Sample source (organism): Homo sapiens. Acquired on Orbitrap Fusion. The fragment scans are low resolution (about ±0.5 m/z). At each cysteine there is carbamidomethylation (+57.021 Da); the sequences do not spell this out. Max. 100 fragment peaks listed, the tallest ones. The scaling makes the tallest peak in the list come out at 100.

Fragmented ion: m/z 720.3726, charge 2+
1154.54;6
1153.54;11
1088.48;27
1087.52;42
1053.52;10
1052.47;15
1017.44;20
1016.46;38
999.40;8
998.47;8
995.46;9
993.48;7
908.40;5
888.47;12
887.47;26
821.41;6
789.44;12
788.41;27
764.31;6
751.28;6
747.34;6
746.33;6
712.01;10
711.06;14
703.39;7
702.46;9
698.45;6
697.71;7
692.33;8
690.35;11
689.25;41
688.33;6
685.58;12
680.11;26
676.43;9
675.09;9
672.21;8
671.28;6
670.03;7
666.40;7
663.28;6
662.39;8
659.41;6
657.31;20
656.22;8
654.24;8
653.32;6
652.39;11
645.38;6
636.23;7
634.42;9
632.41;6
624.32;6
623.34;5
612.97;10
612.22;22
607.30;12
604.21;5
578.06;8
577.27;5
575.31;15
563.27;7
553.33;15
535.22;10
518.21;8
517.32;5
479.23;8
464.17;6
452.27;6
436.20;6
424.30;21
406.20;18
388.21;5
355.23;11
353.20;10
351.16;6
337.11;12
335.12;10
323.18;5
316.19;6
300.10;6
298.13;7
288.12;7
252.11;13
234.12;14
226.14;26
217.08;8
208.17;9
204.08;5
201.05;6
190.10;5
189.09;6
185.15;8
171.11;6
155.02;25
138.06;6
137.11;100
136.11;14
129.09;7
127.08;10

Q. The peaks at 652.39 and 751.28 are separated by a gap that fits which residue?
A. Gap of 98.89 observed, consistent with residue mass 99.07 for valine (V).

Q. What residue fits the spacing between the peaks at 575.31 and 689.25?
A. The residue mass of asparagine (N) is 114.04, which matches the gap of 113.94.

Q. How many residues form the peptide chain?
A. 13 residues in total.

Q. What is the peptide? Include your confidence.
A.
#1 TDK[+8.0142]AEVVNGYEAK[+8.0142] | 99%

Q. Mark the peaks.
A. {"137.11": "y1-H2O", "1087.52": "y10", "689.25": "y6", "1016.46": "y9", "788.41": "y7", "1088.48": "y10 13C", "887.47": "y8", "226.14": "y2", "155.02": "y1", "424.30": "b4", "1017.44": "y9 13C", "406.20": "b4-H2O", "553.33": "b5", "575.31": "y5", "136.11": "Y immonium", "789.44": "y7 13C", "888.47": "y8 13C", "652.39": "b6", "690.35": "y6 13C", "355.23": "y3", "535.22": "b5-H2O", "335.12": "b3-H2O", "353.20": "b3", "208.17": "y2-H2O", "998.47": "y9-H2O", "217.08": "b2", "518.21": "y4", "672.21": "y6-NH3", "653.32": "b6 13C", "751.28": "b7", "189.09": "a2", "624.32": "a6"}

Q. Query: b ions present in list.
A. b2, b3, b4, b5, b6 and b7.

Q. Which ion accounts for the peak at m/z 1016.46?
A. The ion observed at m/z 1016.46 is y9. It represents the last 9 residues (EVVNGYEAK), charge 1+.

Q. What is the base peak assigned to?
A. The peak at m/z 137.11 is the ion y1-H2O, which here means the last residue (K), charge 1+ after loss of water.

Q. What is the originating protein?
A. Ankyrin repeat domain-containing protein 13A (ANKRD13A, Q8IZ07), residues 255 to 267.